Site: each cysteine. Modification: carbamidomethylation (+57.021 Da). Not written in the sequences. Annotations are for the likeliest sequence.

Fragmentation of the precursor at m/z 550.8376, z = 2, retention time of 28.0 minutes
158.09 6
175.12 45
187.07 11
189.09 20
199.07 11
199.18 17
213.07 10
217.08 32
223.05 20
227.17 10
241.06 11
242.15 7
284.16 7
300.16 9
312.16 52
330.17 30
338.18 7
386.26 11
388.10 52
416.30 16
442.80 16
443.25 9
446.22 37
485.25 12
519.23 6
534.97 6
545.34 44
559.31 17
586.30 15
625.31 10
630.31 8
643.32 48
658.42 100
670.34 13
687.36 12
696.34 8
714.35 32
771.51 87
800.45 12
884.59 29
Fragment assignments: y5 = 658.42, y6 = 771.51, b3-H2O = 312.16, y4 = 545.34, b2 = 217.08, b3 = 330.17, y7 = 884.59, a2 = 189.09, int LI-CO = 199.18, y3 = 416.30, y7 2+ = 442.80, y6 2+ = 386.26, b2-H2O = 199.07, int LI = 227.17, b4 = 443.25
Proposed peptide: ESLILELRK
How sure: 0.75
Lower-ranked matches: nothing close

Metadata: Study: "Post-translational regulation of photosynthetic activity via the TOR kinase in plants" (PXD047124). Sample species: Nicotiana benthamiana. The protein sample was treated with trypsin for digestion. Acquired on Q Exactive with HCD.